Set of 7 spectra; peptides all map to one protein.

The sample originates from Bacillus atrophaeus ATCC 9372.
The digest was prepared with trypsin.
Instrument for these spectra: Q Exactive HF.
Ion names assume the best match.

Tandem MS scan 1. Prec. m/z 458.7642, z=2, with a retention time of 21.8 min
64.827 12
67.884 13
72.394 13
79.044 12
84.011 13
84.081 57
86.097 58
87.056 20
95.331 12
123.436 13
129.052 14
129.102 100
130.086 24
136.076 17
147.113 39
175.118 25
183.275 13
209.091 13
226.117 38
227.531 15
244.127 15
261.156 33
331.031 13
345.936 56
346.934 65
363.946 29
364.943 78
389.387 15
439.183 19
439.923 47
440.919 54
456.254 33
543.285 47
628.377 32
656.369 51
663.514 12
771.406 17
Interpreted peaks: 84.081: K-NH3 immonium; 86.097: L/I immonium; 87.056: N immonium; 129.102: y(1)-H2O; 130.086: y(1)-NH3; 147.113: y(1); 244.127: y(2)-NH3; 261.156: y(2); 456.254: b(4); 543.285: b(5); 628.377: a(6); 656.369: b(6)
Candidate: RLADSLNK
Reliability: very strong
Other contenders: none close

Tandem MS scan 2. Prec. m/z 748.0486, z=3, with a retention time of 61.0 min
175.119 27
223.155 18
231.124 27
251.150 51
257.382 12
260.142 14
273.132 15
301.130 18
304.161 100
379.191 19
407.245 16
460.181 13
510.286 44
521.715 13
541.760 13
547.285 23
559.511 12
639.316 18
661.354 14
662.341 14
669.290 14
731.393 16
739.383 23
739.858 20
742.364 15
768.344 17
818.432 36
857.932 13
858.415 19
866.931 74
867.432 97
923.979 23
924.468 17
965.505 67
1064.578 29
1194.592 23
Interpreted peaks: 175.119: y(1); 223.155: int HL-CO; 251.150: int HL; 260.142: b(2); 304.161: y(2); 379.191: b(3)-H2O; 510.286: b(4); 547.285: y(4); 639.316: b(11)^2; 661.354: b(6)-NH3; 742.364: prec-NH3^3; 818.432: y(7); 857.932: y(15)-H2O^2; 858.415: y(15)-NH3^2; 866.931: y(15)^2; 867.432: y(15)^2 13C; 965.505: y(8); 1064.578: y(9)
Candidate: MKHLPAQDEQVFSAIKDER
Reliability: very strong
Other contenders: none close

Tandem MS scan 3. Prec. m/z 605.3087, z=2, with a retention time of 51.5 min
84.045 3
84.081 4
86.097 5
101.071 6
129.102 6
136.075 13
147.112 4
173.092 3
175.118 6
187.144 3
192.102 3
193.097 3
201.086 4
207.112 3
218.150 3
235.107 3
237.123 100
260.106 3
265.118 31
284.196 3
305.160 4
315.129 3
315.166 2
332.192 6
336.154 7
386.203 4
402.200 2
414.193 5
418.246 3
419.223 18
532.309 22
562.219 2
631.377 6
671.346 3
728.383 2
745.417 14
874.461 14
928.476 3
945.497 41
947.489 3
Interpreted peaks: 84.045: E-H2O immonium; 84.081: K-NH3 immonium; 86.097: L/I immonium; 129.102: y(1)-H2O; 136.075: Y immonium; 147.112: y(1); 173.092: int AE-CO; 201.086: int AE; 207.112: int YA-CO; 218.150: y(2); 235.107: int YA; 237.123: a(2); 265.118: b(2); 315.129: int AEN; 315.166: y(3)-NH3; 332.192: y(3); 336.154: b(3); 386.203: int ISNA; 402.200: y(4)-NH3; 419.223: y(4); 532.309: y(5); 631.377: y(6); 745.417: y(7); 874.461: y(8); 928.476: y(9)-NH3; 945.497: y(9)
Candidate: TYAENVISNAK
Reliability: very strong
Other contenders: none close

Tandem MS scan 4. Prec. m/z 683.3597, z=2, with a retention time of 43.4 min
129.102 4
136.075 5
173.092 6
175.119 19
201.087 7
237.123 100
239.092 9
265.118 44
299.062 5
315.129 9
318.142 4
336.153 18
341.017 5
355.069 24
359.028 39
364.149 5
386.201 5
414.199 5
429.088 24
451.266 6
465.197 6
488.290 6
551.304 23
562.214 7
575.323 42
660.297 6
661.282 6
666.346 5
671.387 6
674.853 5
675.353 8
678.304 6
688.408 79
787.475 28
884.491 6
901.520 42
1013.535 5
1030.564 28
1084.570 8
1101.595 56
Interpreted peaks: 136.075: Y immonium; 173.092: int AE-CO; 175.119: y(1); 201.087: int AE; 237.123: a(2); 265.118: b(2); 315.129: int AEN; 318.142: b(3)-H2O; 336.153: b(3); 364.149: int YAE; 386.201: int ISNA; 414.199: int AENV; 451.266: y(8)^2; 465.197: b(4); 488.290: y(4); 551.304: y(10)^2; 562.214: b(5)-NH3; 575.323: y(5); 660.297: b(6)-H2O; 661.282: b(6)-NH3; 671.387: y(6)-NH3; 674.853: prec-NH3^2; 678.304: b(6); 688.408: y(6); 787.475: y(7); 884.491: y(8)-NH3; 901.520: y(8); 1013.535: y(9)-NH3; 1030.564: y(9); 1084.570: y(10)-NH3; 1101.595: y(10)
Candidate: TYAENVISNAKR
Reliability: very strong
Other contenders: none close

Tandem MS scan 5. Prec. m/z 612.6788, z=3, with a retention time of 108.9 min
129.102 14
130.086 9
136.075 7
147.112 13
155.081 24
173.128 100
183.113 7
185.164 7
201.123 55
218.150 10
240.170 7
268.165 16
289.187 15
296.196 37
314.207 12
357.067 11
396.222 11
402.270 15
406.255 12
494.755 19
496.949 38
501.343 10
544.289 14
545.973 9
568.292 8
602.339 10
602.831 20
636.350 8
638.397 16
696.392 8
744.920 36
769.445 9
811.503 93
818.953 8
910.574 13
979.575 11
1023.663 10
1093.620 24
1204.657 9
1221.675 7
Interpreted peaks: 129.102: y(1)-H2O; 130.086: y(1)-NH3; 147.112: y(1); 155.081: int PG; 173.128: a(2); 183.113: b(2)-H2O; 201.123: b(2); 218.150: y(2); 268.165: int PGI; 289.187: y(3); 396.222: int PGIQ; 402.270: y(4); 496.949: y(15)^3; 501.343: y(5); 545.973: y(16)^3; 602.831: y(12)-NH3^2; 638.397: y(6); 696.392: y(14)^2; 744.920: y(15)^2; 769.445: y(7); 979.575: y(9); 1093.620: y(11); 1204.657: y(12)-NH3; 1221.675: y(12)
Candidate: SIFPGIQGGPLMHVIAAK
Reliability: very strong
Other contenders: none close

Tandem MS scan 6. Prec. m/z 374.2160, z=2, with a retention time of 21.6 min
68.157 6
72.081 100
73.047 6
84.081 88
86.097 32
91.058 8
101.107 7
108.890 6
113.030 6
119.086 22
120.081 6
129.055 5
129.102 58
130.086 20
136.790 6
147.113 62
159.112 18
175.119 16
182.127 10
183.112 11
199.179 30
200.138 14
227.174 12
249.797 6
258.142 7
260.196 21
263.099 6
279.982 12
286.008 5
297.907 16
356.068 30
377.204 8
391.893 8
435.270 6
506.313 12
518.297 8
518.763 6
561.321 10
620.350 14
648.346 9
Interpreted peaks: 72.081: V immonium; 84.081: K-NH3 immonium; 86.097: L/I immonium; 101.107: K immonium; 129.102: y(1)-H2O; 130.086: y(1)-NH3; 147.113: y(1); 159.112: a(2); 258.142: b(3); 377.204: y(3); 561.321: y(5); 648.346: y(6)
Candidate: VSALTEK
Reliability: very strong
Other contenders: none close

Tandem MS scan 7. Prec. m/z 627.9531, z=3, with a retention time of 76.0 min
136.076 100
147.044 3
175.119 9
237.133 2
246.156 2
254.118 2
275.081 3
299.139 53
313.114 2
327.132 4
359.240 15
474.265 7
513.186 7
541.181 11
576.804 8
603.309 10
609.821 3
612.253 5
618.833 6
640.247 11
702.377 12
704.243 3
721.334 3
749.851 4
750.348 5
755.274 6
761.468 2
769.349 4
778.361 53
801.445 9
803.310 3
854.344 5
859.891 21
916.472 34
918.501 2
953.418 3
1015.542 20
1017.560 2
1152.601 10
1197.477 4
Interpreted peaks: 136.076: Y immonium; 175.119: y(1); 237.133: int HV; 246.156: y(2); 275.081: int GGC[+57.0215]; 299.139: a(2); 327.132: b(2); 359.240: y(3); 474.265: y(4); 576.804: y(10)^2; 603.309: y(5); 702.377: y(6); 721.334: y(12)^2; 749.851: y(13)^2; 750.348: y(13)^2 13C; 769.349: y(14)-H2O^2; 778.361: y(14)^2; 801.445: y(7); 859.891: y(15)^2; 916.472: y(8); 1015.542: y(9); 1152.601: y(10)
Candidate: YYGGC[+57.0215]EHVDVVEDIAR
Reliability: very strong
Other contenders: none close

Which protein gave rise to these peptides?
Serine hydroxymethyltransferase (glyA, A0ABM5M243).

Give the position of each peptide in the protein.
MKHLPAQDEQVFSAIKDER (1-19), YYGGCEHVDVVEDIAR (60-75), SIFPGIQGGPLMHVIAAK (249-266), TYAENVISNAK (280-290), TYAENVISNAKR (280-291), RLADSLNK (291-298), VSALTEK (400-406).

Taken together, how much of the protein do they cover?
19% coverage, from 79 of 415 residues.